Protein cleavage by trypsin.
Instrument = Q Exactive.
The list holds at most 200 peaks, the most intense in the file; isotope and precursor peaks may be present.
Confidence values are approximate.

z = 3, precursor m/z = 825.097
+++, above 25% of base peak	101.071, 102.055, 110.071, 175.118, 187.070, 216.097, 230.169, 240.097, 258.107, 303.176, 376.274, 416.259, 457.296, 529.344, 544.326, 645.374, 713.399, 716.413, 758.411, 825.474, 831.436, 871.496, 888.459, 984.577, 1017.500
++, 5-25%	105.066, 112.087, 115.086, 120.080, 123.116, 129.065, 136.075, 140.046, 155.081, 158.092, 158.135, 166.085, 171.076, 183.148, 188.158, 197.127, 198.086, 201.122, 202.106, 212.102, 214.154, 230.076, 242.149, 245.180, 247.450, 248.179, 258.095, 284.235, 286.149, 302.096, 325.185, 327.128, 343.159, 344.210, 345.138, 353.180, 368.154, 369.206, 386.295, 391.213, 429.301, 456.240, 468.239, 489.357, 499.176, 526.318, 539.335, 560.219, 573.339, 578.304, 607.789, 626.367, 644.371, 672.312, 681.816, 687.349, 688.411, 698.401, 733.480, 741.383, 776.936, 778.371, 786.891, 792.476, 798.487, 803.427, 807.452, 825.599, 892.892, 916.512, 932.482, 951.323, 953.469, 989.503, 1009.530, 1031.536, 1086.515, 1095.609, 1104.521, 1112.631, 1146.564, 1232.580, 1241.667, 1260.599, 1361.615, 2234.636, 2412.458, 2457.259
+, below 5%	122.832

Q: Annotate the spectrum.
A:
mz,ion
175.118,y1
303.176,y2
416.259,y3
529.344,y4
644.371,y5
758.411,y6
871.496,y7
984.577,y8
1112.631,y9
1241.667,y10
344.210,b1
457.296,b2
544.326,b3
645.374,b4
716.413,b5
831.436,b6
888.459,b7
1017.500,b8
1104.521,b9
1232.580,b10
158.092,y1-NH3
286.149,y2-NH3
741.383,y6-NH3
1095.609,y9-NH3
526.318,b3-H2O
698.401,b5-H2O
1086.515,b9-H2O
429.301,a2
688.411,a5
989.503,a8
187.070,int AD
198.086,int SQ-H2O
201.122,int IS
214.154,int QI-CO
216.097,int SQ
230.076,int ND
240.097,int QE-H2O
242.149,int QI
258.107,int QE
302.096,int DGE
327.128,int ESQ-H2O
343.159,int LND
345.138,int ESQ
456.240,int ILND
101.071,imm. Q
102.055,imm. E
112.087,imm. R-NH3
230.169,intact tag

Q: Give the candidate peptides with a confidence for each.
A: {"[TMT6plex]-NISTADGESQEQILNDLLQR": "99%"}

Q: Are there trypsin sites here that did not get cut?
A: None were missed.

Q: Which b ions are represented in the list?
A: b1, b2, b3, b4, b5, b6, b7, b8, b9 and b10.